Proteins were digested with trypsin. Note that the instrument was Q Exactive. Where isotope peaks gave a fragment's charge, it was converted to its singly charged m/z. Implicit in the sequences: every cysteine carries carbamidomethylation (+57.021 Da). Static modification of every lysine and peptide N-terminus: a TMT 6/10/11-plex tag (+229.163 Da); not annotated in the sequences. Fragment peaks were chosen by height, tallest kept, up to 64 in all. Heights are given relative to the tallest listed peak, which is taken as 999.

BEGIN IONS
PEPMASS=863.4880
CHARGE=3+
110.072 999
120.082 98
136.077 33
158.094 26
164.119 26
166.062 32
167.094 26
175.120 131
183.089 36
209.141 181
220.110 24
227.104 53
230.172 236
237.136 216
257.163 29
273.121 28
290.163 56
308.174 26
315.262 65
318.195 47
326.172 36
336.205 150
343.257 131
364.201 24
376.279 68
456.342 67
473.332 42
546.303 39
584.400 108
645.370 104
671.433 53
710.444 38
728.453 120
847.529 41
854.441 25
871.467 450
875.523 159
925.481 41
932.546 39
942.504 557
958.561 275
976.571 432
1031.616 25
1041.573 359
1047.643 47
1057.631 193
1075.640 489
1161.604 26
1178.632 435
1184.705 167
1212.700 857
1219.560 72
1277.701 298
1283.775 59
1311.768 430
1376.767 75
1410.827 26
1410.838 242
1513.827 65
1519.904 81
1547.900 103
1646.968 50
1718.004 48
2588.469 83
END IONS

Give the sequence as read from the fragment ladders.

The precursor m/z of 863.4880 at charge 3+ translates to a neutral mass of 2587.442 Da.

y ions, from the C-terminus, starting at water plus a proton (19.018):
y1 175.120: +156.102 = R
y? 546.303: +371.183 = a gap that this step does not resolve
y? 645.370: +99.067 = V
y? 871.467: +226.097 = a gap that could be E + P
y? 942.504: +71.037 = A
y? 1041.573: +99.069 = V
y? 1178.632: +137.059 = H
y? 1277.701: +99.069 = V
y? 1376.767: +99.066 = V
y? 1513.827: +137.060 = H
MH+ minus the last y ion: 1074.62 = a gap that this step does not resolve

Start at 1.007 (a proton) and follow the b series from the N-terminus:
b1 343.257: +342.250 = L/I with the terminal +229.16
b2 456.342: +113.085 = L/I
b3 584.400: +128.058 = Q
b4 671.433: +87.033 = S
b5 728.453: +57.020 = G
b6 875.523: +147.070 = F
b7 976.571: +101.048 = T
b8 1075.640: +99.069 = V
b9 1212.700: +137.060 = H
b10 1311.768: +99.068 = V
b11 1410.827: +99.059 = V
b12 1547.900: +137.073 = H
b13 1646.968: +99.068 = V
b14 1718.004: +71.036 = A

Combined: LLQSGFTVHVVHVA<gap 226.097>V<gap 371.183>R. These steps give only the mass of each gap. I and L are not distinguished.

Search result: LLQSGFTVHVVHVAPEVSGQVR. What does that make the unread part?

PE accounts for the 226.097 gap (calc. 226.095).
SGQV accounts for the 371.183 gap (calc. 371.180).
Calculated mass 2587.444 Da; observed 2587.442 Da.

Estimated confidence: confident
Interpreted peaks:
ion	m/z
y1	175.120
y5	546.303
y6	645.370
y8	871.467
y9	942.504
y10	1041.573
y11	1178.632
y12	1277.701
y13	1376.767
y14	1513.827
b1	343.257
b2	456.342
b3	584.400
b4	671.433
b5	728.453
b6	875.523
b7	976.571
b8	1075.640
b9	1212.700
b10	1311.768
b11	1410.827
b12	1547.900
b13	1646.968
b14	1718.004
y1-NH3	158.094
y2-NH3	257.163
y8-NH3	854.441
y9-NH3	925.481
y11-NH3	1161.604
b5-H2O	710.444
b7-H2O	958.561
b8-H2O	1057.631
a1	315.262
a6	847.529
a8	1047.643
a9	1184.705
a10	1283.775
a12	1519.904
parent	2588.469
internal-VH-CO	209.141
internal-PE	227.104
internal-VH	237.136
internal-QSG	273.121
internal-HVA	308.174
internal-PEV	326.172
internal-VHV	336.205
Imm-H	110.072
Imm-F	120.082
cleaved tag	230.172